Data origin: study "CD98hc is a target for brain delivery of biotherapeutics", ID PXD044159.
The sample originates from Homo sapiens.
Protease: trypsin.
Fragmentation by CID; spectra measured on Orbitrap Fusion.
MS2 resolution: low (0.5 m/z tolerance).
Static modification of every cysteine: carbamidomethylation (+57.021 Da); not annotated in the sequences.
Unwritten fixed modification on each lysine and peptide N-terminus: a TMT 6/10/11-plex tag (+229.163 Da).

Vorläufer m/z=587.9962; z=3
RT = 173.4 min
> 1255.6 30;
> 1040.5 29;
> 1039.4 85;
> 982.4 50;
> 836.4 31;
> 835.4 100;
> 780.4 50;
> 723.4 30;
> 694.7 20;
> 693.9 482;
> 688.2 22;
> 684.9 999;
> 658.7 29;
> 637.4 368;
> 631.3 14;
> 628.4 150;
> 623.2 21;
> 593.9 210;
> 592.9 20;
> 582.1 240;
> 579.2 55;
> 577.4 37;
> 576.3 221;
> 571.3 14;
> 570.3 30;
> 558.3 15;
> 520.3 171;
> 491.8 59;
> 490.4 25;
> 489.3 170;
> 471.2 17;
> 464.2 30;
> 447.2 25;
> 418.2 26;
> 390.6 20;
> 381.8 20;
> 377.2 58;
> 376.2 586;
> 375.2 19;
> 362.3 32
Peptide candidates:
1. CQLGFFGFSIK - 99%
Modifications: only the fixed ones; Chemical formula: C78[13C]8H130N16[15N]2O19S; Error: -1.2 ppm; Intensity explained: 93%; Backbone bonds with an ion: 8 of 10; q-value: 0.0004; Organism: Homo sapiens; Precursor neutral mass: 1760.967 Da
What each peak is:
| m/z | ion |
|---|---|
| 684.9 | b10-18(2+) |
| 376.2 | y1 |
| 693.9 | b10(2+) |
| 637.4 | b9(2+) |
| 582.1 | precursor-18(3+) |
| 576.3 | y3 |
| 593.9 | b8(2+) |
| 520.3 | b7(2+) |
| 489.3 | y2 |
| 628.4 | b9-18(2+) |
| 835.4 | b5 |
| 1039.4 | b7 |
| 491.8 | b6(2+) |
| 377.2 | y1+i |
| 982.4 | b6 |
| 780.4 | y5 |
| 577.4 | y3+i |
| 836.4 | b5+i |
| 464.2 | y6(2+) |
| 723.4 | y4 |
| 1255.6 | b9-18 |
| 1040.5 | b7+i |
| 418.2 | b5(2+) |
| 490.4 | y2+i |
| 688.2 | b4 |
| 390.6 | y5(2+) |
| 631.3 | b3 |